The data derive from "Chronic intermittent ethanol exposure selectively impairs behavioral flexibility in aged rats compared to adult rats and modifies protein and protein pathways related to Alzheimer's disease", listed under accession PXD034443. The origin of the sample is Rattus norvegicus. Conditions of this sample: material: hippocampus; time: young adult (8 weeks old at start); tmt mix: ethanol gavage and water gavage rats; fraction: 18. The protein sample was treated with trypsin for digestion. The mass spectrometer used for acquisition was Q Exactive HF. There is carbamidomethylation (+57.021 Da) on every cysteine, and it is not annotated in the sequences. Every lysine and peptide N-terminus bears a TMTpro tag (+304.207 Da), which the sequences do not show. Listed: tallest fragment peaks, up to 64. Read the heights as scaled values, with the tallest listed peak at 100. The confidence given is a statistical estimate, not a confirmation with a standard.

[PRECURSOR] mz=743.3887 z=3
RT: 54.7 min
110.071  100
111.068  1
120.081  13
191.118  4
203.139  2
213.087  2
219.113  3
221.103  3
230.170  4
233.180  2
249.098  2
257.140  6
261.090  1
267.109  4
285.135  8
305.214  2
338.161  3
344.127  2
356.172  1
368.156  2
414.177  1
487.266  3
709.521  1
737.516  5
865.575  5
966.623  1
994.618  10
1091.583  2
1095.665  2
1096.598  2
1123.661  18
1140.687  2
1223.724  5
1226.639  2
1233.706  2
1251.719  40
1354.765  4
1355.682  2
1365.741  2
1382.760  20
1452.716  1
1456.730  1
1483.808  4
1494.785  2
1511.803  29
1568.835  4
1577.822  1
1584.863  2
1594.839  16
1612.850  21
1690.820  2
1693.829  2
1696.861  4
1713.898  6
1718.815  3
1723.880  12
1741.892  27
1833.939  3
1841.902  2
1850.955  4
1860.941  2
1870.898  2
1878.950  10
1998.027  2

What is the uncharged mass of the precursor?
2227.144 Da, which is the difference m/z − 1.00728 multiplied by 3.

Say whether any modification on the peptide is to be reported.
Negative.

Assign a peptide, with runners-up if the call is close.
KQEEQMETEHFAL (prob. 99%)

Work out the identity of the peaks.
110.071 immonium H | 120.081 immonium F | 191.118 internal-FA-CO | 203.139 y2 | 219.113 internal-FA | 249.098 internal-EH-H2O | 257.140 internal-HF-CO | 261.090 internal-ME | 267.109 internal-EH | 285.135 internal-HF | 305.214 cleaved tag | 356.172 internal-HFA | 368.156 internal-TEH | 414.177 internal-EHF | 487.266 y4 | 709.521 a1 | 737.516 b1 | 865.575 b2 | 966.623 a3 | 994.618 b3 | 1095.665 a4 | 1123.661 b4 | 1223.724 a5 | 1233.706 b5-H2O | 1251.719 b5 | 1354.765 a6 | 1365.741 b6-NH3 | 1382.760 b6 | 1483.808 a7 | 1494.785 b7-NH3 | 1511.803 b7 | 1584.863 a8 | 1594.839 b8-H2O | 1612.850 b8 | 1713.898 a9 | 1723.880 b9-H2O | 1741.892 b9 | 1850.955 a10 | 1860.941 b10-H2O | 1878.950 b10